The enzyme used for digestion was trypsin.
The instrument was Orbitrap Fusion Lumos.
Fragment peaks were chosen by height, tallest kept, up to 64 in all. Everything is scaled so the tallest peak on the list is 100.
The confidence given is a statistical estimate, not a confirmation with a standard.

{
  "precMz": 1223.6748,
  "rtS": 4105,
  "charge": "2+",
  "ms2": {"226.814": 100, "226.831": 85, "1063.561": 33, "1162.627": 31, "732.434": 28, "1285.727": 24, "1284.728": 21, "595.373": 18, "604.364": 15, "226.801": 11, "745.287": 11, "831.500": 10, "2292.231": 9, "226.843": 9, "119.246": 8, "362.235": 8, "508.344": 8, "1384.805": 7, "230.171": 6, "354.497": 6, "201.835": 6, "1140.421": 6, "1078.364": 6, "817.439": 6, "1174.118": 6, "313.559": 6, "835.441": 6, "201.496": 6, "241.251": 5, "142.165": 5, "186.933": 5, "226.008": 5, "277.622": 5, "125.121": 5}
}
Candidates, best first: {"(tmtpro)-GIEGSSLDVPENIVHSGK(tmtpro)": "99%"}
Precursor error: -0.4 ppm | Bond coverage: 9 of 17 | Measured neutral mass: 2445.335 Da | Residues the ladder does not order: I2-E3, G4-S6, L7-D8, P10-I13, G17-K18
Fragment annotation:
mz,ion
508.344,y2
595.373,y3
732.434,y4
831.500,y5
1284.728,y9
362.235,b1
604.364,b3
835.441,b6
1063.561,b8
1162.627,b9
817.439,b6-18
1285.727,y9 13C